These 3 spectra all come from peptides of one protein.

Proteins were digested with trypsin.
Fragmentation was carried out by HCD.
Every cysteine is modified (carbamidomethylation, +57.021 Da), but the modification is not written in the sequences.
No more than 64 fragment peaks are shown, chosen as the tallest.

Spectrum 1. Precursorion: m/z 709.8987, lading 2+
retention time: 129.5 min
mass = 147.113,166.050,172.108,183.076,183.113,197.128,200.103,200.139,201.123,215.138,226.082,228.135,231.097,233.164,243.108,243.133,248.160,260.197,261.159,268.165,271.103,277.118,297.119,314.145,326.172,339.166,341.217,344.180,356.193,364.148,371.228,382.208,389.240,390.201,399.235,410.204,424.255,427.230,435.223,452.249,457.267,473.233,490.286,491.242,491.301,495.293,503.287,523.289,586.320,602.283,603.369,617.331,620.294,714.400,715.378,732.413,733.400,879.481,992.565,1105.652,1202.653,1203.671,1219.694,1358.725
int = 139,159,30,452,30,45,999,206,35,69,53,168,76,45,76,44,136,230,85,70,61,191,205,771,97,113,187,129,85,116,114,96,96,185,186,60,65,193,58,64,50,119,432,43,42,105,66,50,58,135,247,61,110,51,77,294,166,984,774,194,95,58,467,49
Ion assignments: 147.113 = y1 +K, 260.197 = y2 +L, 389.240 = y3 +E, 490.286 = y4 +T, 603.369 = y5 +I, 732.413 = y6 +E, 879.481 = y7 +F, 992.565 = y8 +L, 1105.652 = y9 +L, 1219.694 = y10 +N, 200.103 = b2 +AQ, 314.145 = b3 +N, 427.230 = b4 +L, 371.228 = y3-H2O, 714.400 = y6-H2O, 183.076 = b2-NH3, 297.119 = b3-NH3, 410.204 = b4-NH3, 523.289 = b5-NH3, 172.108 = a2, 399.235 = a4, 197.128 = int IT-H2O, 200.139 = int NL-CO, 215.138 = int IT, 228.135 = int NL, 231.097 = int TE, 233.164 = int LF-CO, 243.108 = int QN, 243.133 = int EI, 261.159 = int LF, 277.118 = int FE, 326.172 = int EIT-H2O, 341.217 = int NLL, 344.180 = int EIT, 356.193 = int QNL, 390.201 = int LFE, 457.267 = int ITEL, 503.287 = int LLFE
Best candidate: AQNLLFEITELK
Confidence: almost certain, 99%

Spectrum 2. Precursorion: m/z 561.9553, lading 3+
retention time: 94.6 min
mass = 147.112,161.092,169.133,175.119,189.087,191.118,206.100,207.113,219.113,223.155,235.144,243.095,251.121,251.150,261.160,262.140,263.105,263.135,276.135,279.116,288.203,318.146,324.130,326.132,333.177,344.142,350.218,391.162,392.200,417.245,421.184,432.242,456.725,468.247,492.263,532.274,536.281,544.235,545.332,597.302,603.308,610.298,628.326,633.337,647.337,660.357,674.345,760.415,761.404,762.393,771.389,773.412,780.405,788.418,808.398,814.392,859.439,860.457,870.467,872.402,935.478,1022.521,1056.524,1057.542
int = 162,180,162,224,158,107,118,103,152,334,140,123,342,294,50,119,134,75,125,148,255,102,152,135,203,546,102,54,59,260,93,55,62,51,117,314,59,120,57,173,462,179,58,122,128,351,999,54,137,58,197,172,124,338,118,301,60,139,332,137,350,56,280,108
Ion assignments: 175.119 = y1 +R, 288.203 = y2 +L, 417.245 = y3 +E, 532.274 = y4 +D, 603.308 = y5 +A, 674.345 = y6 +A, 773.412 = y7 +V, 870.467 = y8 +P, 1056.524 = y10 +GE, 597.302 = y11++ +H, 279.116 = b2 +MF, 392.200 = b3 +L, 628.326 = b5 +VH, 814.392 = b7 +GE, 251.121 = a2, 324.130 = int HGE, 350.218 = int LVH, 421.184 = int HGEP
Best candidate: MFLVHGEPVAADELR
Confidence: almost certain, 99%

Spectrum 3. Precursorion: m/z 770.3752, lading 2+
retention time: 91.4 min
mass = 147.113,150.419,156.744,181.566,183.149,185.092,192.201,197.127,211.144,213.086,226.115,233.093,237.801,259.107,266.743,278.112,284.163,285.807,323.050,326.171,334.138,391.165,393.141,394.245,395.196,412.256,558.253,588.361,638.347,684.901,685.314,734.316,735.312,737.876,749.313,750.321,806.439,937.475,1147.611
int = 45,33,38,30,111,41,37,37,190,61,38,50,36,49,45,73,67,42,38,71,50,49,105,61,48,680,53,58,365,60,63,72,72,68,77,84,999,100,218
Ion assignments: 147.113 = y1 +K, 412.256 = y4 +PPA, 638.347 = y6 +PE, 806.439 = y8 +PA, 937.475 = y9 +M, 1147.611 = y11 +PL, 278.112 = b2 +YN, 393.141 = b3 +D, 734.316 = b6 +PLM, 394.245 = y4-H2O, 183.149 = int PL-CO, 185.092 = int DP-CO, 211.144 = int PL, 213.086 = int DP, 326.171 = int DPL
Best candidate: YNDPLMPAPEPPAK
Confidence: highly likely, 90%

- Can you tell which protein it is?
  Predicted exonuclease of the beta-lactamase family (Bd2036, Q6MLH4, Bdellovibrio bacteriovorus).

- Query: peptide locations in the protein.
  YNDPLMPAPEPPAK (185-198), AQNLLFEITELK (246-257), MFLVHGEPVAADELR (416-430).

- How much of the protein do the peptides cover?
  They cover 41 of 452 residues (9%).